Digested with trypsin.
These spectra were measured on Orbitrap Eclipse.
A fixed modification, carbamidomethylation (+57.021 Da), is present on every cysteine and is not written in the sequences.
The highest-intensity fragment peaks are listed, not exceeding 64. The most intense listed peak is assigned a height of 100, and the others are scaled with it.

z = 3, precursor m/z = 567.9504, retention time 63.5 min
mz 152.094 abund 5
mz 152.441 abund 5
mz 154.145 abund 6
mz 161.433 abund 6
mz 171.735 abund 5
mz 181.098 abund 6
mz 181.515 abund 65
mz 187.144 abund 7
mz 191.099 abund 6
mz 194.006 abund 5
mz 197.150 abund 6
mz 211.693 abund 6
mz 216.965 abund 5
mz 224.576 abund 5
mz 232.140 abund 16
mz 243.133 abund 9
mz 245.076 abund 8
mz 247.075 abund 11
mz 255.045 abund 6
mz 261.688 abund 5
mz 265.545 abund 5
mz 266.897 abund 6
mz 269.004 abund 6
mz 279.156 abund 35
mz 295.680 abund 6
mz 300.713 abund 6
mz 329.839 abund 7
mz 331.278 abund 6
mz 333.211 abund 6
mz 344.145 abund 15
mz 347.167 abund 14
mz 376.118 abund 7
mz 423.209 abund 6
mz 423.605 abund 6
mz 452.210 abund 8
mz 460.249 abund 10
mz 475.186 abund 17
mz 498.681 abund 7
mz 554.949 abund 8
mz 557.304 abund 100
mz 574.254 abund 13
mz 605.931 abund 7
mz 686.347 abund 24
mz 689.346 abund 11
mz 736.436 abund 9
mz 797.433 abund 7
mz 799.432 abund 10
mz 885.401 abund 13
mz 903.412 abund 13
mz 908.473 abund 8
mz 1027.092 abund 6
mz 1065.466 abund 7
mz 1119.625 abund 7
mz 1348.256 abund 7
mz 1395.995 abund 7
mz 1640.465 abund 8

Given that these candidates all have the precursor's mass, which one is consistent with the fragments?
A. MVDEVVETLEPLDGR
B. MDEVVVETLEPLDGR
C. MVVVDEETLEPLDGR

B: MDEVVVETLEPLDGR. In terms of matched b and y ions, the counts are 10 for A, 12 for B and 8 for C.

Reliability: very high, 99%
Labelled peaks:
ion	m/z
y2	232.140
y3	347.167
y4	460.249
y5	557.304
y5 2+	279.156
y6	686.347
y7	799.432
b2	247.075
b3	376.118
b4	475.186
b5	574.254
b8	903.412
b8-H2O	885.401
internal LE	243.133
internal DE	245.076
internal DEV	344.145